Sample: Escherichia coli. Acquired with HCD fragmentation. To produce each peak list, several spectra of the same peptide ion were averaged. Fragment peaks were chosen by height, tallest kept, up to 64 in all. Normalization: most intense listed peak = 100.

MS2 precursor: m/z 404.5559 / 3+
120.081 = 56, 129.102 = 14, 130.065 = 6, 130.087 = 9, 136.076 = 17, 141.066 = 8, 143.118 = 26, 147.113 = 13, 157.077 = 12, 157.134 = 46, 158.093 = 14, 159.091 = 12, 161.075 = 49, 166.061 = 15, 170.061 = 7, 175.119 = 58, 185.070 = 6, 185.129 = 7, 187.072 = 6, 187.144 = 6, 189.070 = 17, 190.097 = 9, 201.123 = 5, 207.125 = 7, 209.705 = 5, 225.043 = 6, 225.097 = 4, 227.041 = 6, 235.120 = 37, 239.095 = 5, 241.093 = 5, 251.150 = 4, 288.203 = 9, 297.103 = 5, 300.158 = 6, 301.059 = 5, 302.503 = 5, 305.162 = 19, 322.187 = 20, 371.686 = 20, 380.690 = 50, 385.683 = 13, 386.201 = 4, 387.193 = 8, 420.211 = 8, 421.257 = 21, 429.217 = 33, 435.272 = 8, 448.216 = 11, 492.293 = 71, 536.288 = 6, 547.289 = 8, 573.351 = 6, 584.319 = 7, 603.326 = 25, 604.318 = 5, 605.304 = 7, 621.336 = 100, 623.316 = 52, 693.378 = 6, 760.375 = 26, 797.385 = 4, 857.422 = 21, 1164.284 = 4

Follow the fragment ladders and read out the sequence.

The precursor at m/z 404.5559, charge 3+, has a neutral mass of 1210.646 Da.

y-ion ladder, read starting at the C-terminus, from H2O plus a proton (19.018):
y1 175.119: +156.101 = R
y2 322.187: +147.068 = F
y3 421.257: +99.070 = V
y4 536.288: +115.031 = D
y5 623.316: +87.028 = S
y6 760.375: +137.059 = H
y7 857.422: +97.047 = P
MH+ exceeds the last y ion by 354.23, corresponding to residues not identified by this step

Together the steps give <354.23>PHSDVFR, with each open stretch written as its mass.

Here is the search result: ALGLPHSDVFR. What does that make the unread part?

- ALGL: calculated 354.227, observed 354.23
Peptide mass: 1210.646 Da (calculated).

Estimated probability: 0.99
Labelled peaks:
* 120.081 = Imm-F
* 157.134 = a2
* 158.093 = y1-NH3
* 175.119 = y1
* 185.129 = b2
* 207.125 = int(PH-CO)
* 225.097 = int(HS)
* 235.120 = int(PH)
* 305.162 = y2-NH3
* 322.187 = y2
* 371.686 = y6-H2O 2+
* 380.690 = y6 2+
* 420.211 = y7-H2O 2+
* 421.257 = y3
* 429.217 = y7 2+
* 536.288 = y4
* 605.304 = y5-H2O
* 623.316 = y5
* 760.375 = y6
* 857.422 = y7